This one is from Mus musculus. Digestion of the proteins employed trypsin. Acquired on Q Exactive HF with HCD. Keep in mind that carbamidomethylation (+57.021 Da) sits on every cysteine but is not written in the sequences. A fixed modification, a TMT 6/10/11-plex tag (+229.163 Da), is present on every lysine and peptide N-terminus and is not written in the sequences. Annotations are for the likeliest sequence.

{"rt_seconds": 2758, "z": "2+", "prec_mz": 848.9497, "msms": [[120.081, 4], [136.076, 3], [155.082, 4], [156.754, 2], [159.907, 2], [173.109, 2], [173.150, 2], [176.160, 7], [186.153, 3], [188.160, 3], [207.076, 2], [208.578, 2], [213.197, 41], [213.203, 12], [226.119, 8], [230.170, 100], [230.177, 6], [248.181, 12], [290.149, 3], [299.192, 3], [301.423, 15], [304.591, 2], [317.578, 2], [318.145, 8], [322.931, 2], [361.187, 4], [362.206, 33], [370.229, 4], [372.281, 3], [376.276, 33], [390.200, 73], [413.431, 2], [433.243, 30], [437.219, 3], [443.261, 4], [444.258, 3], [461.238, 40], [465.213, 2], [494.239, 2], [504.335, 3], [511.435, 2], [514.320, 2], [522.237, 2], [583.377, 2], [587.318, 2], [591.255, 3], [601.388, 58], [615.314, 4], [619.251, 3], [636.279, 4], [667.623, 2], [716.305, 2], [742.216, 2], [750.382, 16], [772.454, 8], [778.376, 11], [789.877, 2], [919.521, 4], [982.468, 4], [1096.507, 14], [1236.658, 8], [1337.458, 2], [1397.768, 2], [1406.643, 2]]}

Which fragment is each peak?
120.081 → immonium F
136.076 → immonium Y
155.082 → PG internal
226.119 → PQ internal
230.170 → tag ion
318.145 → PGY internal
362.206 → a1
376.276 → y1
390.200 → b1
433.243 → a2
461.238 → b2
465.213 → PGYF internal
504.335 → y2
522.237 → PGYFG internal
583.377 → y3-H2O
587.318 → a4
601.388 → y3
615.314 → b4
636.279 → PGYFGN internal
750.382 → a5
772.454 → y5
778.376 → b5
919.521 → y6
982.468 → b7
1096.507 → b8
1236.658 → y9

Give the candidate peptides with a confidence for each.
CAPGYFGNPQK, 0.99

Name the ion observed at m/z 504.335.
mz=504.335; ion=y2; description=the last 2 residues (QK), charge 1+

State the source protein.
Laminin subunit alpha-3 (Lama3, Q61789), residues 1766 to 1776.